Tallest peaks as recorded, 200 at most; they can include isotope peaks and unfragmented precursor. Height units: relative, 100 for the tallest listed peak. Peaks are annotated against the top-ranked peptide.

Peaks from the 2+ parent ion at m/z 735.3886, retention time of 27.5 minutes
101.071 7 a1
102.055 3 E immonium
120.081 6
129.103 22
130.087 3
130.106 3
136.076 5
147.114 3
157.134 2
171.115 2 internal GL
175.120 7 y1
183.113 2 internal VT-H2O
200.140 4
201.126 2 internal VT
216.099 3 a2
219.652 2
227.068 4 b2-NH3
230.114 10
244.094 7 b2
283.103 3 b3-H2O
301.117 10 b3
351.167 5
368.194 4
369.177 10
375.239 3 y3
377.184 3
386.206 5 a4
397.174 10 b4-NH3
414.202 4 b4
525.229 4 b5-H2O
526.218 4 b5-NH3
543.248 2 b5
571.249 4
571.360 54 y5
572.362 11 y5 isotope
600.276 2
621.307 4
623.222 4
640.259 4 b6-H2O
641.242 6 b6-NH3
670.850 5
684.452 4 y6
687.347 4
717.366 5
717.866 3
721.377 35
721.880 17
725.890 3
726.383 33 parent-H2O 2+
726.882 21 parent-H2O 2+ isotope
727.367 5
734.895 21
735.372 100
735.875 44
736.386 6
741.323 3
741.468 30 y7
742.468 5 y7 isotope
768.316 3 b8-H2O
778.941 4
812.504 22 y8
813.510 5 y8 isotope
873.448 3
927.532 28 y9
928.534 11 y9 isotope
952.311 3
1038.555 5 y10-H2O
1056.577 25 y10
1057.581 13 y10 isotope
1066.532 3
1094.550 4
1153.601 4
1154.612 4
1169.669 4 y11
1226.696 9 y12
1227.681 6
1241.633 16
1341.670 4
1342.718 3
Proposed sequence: QDGLEDAGIPVTVR
Probability correct: 99%
Modified residues: none
Formula: C62H104N18O23
Bond coverage: 10 of 13
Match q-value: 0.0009
Order taken from the database: Q1-D2, P10-V11, T12-V13

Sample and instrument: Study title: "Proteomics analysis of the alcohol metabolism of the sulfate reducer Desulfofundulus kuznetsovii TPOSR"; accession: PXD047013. Organism: Desulfofundulus sp. TPOSR. The sample: strain: TPOSR (DSM 110707); genome: GCF_011393055.1; material: cells; treatment: methanol (20 mM) as electron donor; time: mid-exponential phase. The digest was prepared with trypsin. Peptides were fragmented with HCD and the spectra were recorded on Orbitrap Exploris 480.